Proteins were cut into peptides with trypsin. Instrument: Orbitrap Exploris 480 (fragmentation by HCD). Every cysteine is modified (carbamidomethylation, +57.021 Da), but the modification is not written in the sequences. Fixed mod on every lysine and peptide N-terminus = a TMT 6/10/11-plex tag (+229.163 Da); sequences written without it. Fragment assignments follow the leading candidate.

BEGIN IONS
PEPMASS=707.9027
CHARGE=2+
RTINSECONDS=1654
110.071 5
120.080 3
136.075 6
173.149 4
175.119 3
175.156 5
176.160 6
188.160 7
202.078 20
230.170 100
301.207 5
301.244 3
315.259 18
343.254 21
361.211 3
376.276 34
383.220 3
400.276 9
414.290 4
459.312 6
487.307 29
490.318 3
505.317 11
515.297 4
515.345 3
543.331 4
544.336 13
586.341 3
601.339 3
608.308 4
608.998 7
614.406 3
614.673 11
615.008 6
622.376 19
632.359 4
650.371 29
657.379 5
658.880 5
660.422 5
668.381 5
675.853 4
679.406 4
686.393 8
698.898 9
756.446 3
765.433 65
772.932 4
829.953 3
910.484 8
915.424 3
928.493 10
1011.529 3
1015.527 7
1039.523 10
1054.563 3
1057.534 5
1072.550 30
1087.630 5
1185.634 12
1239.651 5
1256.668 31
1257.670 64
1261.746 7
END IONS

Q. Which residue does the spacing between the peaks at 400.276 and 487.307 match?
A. The distance between the peaks is 87.031, which fits the residue mass of serine (S), 87.032.

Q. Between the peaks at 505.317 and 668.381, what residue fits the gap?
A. A difference of 163.064 is observed; it matches tyrosine (Y), residue mass 163.063.

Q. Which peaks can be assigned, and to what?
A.
| m/z | ion |
|---|---|
| 376.276 | y1 +K |
| 505.317 | y2 +E |
| 668.381 | y3 +Y |
| 765.433 | y4 +P |
| 383.220 | y4²⁺ |
| 928.493 | y5 +Y |
| 1015.527 | y6 +S |
| 1072.550 | y7 +G |
| 343.254 | b1 +I |
| 400.276 | b2 +G |
| 487.307 | b3 +S |
| 650.371 | b4 +Y |
| 910.484 | b6 +PY |
| 1039.523 | b7 +E |
| 632.359 | b4-H2O |
| 315.259 | a1 |
| 459.312 | a3 |
| 622.376 | a4 |
| 1011.529 | a7 |
| 698.898 | parent-H2O²⁺ |
| 136.075 | Y immonium |
| 230.170 | cleaved tag |

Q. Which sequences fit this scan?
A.
* IGSYPYEK - 99%